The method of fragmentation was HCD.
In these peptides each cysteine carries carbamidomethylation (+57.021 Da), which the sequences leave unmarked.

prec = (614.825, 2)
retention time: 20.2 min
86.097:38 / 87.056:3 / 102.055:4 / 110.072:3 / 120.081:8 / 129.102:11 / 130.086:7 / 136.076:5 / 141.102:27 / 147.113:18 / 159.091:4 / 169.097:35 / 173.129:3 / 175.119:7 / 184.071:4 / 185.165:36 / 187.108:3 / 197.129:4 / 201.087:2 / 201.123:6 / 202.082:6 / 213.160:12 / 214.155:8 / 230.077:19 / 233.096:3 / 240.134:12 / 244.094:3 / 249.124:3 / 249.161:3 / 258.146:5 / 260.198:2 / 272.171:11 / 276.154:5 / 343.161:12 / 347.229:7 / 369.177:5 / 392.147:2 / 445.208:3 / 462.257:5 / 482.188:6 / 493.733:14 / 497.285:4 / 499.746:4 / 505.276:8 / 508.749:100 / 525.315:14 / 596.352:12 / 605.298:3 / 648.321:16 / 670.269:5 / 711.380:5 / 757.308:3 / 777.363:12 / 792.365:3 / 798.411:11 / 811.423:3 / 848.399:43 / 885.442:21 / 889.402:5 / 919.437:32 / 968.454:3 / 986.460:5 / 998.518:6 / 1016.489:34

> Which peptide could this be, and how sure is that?
1. LVPAAEGEDSLK (confidence 99%)

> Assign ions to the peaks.
mz,ion
508.749,y10^2
848.399,y8
86.097,imm L/I
185.165,a2
169.097,internal PA
1016.489,y10
919.437,y9
141.102,internal PA-28
147.113,y1
648.321,y6
240.134,internal PAA
213.160,b2
777.363,y7
129.102,y1-18
130.086,y1-17
347.229,y3
201.123,internal SL
369.177,internal PAAE
462.257,y4
197.129,internal VP
102.055,imm E
499.746,y10-18^2
173.129,internal SL-28
260.198,y2
201.087,internal AE
Probable co-eluting peptide: NDLSSDAPGVPR (2+, m/z 614.30): y1 175.119, b2 230.077, y2 272.171, b3 343.161, y5 525.315, y6 596.352, y7 711.380, y8 798.411, y9 885.442